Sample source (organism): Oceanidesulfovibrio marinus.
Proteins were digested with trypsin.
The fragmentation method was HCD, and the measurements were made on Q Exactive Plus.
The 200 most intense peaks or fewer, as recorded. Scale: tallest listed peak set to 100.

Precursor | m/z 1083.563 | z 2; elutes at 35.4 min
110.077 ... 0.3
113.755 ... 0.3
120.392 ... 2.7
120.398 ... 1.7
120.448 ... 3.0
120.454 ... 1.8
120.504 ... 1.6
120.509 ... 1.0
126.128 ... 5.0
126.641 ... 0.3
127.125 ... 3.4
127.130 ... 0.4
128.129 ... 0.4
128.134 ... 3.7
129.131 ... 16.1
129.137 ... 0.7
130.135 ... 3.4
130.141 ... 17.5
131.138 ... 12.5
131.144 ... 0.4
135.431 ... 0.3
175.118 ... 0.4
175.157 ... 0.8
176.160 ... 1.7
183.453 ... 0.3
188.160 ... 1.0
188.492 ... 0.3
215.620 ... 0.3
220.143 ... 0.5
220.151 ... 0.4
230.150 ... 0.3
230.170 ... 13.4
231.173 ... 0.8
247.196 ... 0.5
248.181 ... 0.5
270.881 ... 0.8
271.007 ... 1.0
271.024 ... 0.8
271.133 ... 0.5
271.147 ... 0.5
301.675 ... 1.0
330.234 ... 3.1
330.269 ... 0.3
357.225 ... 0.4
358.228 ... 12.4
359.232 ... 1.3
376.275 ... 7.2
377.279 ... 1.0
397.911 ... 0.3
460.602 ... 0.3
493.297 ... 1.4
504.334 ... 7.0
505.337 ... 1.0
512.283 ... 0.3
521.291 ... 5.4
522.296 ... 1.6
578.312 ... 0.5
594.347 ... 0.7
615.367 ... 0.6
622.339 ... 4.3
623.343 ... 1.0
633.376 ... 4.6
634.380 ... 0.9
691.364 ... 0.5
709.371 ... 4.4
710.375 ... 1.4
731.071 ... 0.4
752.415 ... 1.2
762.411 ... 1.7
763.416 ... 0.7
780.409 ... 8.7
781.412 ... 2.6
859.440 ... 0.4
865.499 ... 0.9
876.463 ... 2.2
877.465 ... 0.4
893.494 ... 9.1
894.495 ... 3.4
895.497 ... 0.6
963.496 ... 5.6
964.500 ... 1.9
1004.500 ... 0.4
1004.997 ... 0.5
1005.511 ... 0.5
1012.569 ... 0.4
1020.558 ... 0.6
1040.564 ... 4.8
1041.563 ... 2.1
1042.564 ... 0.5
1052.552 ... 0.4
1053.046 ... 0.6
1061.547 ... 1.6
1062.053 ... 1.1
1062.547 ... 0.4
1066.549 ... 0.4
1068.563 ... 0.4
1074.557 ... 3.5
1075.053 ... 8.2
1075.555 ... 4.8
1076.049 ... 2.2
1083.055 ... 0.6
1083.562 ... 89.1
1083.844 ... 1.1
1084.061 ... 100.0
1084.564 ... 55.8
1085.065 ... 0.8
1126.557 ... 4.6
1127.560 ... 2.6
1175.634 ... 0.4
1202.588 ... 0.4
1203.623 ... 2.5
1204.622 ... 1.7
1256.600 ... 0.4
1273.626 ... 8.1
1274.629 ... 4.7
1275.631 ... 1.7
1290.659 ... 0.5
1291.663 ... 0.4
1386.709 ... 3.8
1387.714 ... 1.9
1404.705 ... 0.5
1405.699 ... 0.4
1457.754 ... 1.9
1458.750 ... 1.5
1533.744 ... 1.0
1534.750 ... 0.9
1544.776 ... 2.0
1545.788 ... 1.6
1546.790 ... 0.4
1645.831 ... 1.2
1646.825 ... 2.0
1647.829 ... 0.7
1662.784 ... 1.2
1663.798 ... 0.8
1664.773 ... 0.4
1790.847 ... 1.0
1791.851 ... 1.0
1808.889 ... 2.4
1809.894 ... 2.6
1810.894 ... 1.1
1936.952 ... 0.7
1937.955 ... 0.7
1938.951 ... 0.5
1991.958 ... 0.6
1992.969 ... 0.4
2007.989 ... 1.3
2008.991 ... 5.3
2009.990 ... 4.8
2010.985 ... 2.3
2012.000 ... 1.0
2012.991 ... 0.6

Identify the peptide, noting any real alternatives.
[TMT6plex]-QYTSAIFYSNEEQK[TMT6plex] (99%)

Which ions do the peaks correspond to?
1084.061 is precursor^2 13C | 1083.562 is precursor^2 | 1084.564 is precursor^2 13C2 | 130.141 is tag reporter | 129.131 is tag reporter | 230.170 is tag ion | 131.138 is tag reporter | 358.228 is b1 | 893.494 is b6 | 780.409 is b5 | 1075.053 is precursor-NH3^2 | 1273.626 is y8 | 376.275 is y1 | 504.334 is y2 | 963.496 is y6 | 521.291 is b2 | 126.128 is tag reporter | 1075.555 is precursor-NH3^2 13C | 1040.564 is b7 | 1274.629 is y8 13C | 1126.557 is y7 | 633.376 is y3 | 709.371 is b4 | 622.339 is b3 | 1386.709 is y9 | 128.134 is tag reporter | 1074.557 is precursor-H2O^2 | 130.135 is tag reporter | 894.495 is b6 13C | 127.125 is tag reporter | 330.234 is a1 | 781.412 is b5 13C | 1127.560 is y7 13C | 1809.894 is y13 13C | 1203.623 is b8 | 1808.889 is y13 | 1076.049 is precursor-NH3^2 13C2 | 876.463 is y5 | 1041.563 is b7 13C | 1544.776 is y11 | 1646.825 is y12 13C | 1457.754 is y10 | 1387.714 is y9 13C | 964.500 is y6 13C | 1275.631 is y8 13C2 | 1204.622 is b8 13C | 522.296 is b2 13C | 1545.788 is y11 13C | 1458.750 is y10 13C | 493.297 is a2 | 710.375 is b4 13C | 359.232 is b1 13C | 752.415 is a5 | 1645.831 is y12 | 1662.784 is b12 | 1810.894 is y13 13C2 | 505.337 is y2 13C | 1790.847 is b13 | 1791.851 is b13 13C | 1533.744 is b11 | 377.279 is y1 13C | 623.343 is b3 13C | 634.380 is y3 13C | 1534.750 is b11 13C | 865.499 is a6 | 231.173 is tag ion 13C | 1663.798 is b12 13C | 1085.065 is precursor^2 13C3 | 1647.829 is y12 13C2 | 129.137 is tag reporter | 594.347 is a3 | 615.367 is y3-H2O | 895.497 is b6 13C2 | 1404.705 is b10 | 1290.659 is b9 | 691.364 is b4-H2O | 1042.564 is b7 13C2 | 127.130 is tag reporter | 1405.699 is b10 13C | 1175.634 is a8 | 128.129 is tag reporter | 1256.600 is y8-NH3 | 1012.569 is a7 | 859.440 is y5-NH3 | 1546.790 is y11 13C2 | 877.465 is y5 13C | 1291.663 is b9 13C | 131.144 is tag reporter

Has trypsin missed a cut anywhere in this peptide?
No site was missed.

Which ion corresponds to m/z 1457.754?
The signal at m/z 1457.754 corresponds to y10, namely the last 10 residues (AIFYSNEEQK), charge 1+.